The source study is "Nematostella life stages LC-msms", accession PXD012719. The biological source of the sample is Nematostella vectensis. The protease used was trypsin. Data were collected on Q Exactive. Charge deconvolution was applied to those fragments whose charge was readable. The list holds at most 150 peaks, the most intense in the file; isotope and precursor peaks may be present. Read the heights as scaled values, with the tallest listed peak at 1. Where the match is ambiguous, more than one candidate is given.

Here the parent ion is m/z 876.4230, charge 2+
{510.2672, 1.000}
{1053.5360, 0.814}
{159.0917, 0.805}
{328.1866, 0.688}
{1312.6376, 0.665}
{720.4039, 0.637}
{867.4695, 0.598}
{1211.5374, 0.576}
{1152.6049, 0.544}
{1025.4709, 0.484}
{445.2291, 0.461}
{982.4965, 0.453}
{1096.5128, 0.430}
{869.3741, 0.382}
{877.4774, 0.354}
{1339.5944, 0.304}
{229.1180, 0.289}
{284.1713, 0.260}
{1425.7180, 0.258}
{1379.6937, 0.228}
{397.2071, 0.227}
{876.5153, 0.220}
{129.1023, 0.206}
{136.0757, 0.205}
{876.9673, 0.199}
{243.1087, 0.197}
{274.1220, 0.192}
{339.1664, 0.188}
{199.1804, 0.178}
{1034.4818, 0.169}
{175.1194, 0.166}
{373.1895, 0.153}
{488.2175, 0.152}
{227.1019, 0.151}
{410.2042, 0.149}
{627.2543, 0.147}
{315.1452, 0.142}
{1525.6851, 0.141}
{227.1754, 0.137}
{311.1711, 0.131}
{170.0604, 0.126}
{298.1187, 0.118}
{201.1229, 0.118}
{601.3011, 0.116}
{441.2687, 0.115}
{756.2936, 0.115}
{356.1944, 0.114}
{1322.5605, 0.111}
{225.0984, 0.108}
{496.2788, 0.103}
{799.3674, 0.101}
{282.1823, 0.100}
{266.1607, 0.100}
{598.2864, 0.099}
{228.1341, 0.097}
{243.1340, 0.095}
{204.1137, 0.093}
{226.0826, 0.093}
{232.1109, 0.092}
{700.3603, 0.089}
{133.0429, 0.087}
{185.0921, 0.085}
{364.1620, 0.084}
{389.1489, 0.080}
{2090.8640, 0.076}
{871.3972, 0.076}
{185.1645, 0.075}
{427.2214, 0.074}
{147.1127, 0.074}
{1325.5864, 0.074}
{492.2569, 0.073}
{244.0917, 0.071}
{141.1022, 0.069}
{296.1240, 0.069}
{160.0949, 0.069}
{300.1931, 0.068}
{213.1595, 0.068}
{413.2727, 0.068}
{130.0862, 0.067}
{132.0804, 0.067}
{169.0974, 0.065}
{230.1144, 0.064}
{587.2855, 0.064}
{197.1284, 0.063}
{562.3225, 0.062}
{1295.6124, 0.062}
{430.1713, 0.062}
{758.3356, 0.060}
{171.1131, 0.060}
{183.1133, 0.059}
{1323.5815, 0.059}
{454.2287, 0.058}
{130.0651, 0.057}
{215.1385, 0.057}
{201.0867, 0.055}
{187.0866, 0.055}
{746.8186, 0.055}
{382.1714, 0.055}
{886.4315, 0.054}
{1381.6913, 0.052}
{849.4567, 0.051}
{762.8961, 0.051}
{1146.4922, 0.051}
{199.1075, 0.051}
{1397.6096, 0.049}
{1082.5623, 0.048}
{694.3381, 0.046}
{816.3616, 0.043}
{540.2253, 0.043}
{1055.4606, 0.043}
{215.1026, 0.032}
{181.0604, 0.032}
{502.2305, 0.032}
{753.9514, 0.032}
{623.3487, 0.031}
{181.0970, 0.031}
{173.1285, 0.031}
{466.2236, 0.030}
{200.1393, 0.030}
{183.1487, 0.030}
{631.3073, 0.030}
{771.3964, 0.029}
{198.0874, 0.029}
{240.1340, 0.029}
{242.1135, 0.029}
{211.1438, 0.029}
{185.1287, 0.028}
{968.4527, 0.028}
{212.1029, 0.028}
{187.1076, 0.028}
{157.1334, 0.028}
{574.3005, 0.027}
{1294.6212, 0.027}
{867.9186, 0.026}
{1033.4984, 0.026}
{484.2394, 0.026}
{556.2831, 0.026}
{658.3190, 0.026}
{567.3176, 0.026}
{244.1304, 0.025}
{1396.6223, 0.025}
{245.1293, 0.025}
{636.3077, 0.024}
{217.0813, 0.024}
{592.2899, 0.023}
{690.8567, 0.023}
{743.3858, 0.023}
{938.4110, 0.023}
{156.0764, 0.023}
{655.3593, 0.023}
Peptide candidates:
1. ILWQDAGVLEC[Carbamidomethyl]YER (very high, 99%)
Precursor mass error: -1.9 ppm | Bonds covered: 10 of 13 | Stretches of unproven order: C11-E13
Interpreted peaks:
175.1194  y1
627.2543  y4
756.2936  y5
869.3741  y6
968.4527  y7
1025.4709  y8
1096.5128  y9
1211.5374  y10
1339.5944  y11
1525.6851  y12
227.1754  b2
1322.5605  y11-NH3
199.1804  a2
867.9186  precursor-NH3++
228.1341  int. AGV
244.0917  int. DAG
430.1713  int. WQD
502.2305  int. VLEC[Carbamidomethyl]
133.0429  immonium C(cam)
136.0757  immonium Y
159.0917  immonium W
160.0949  immonium W 13C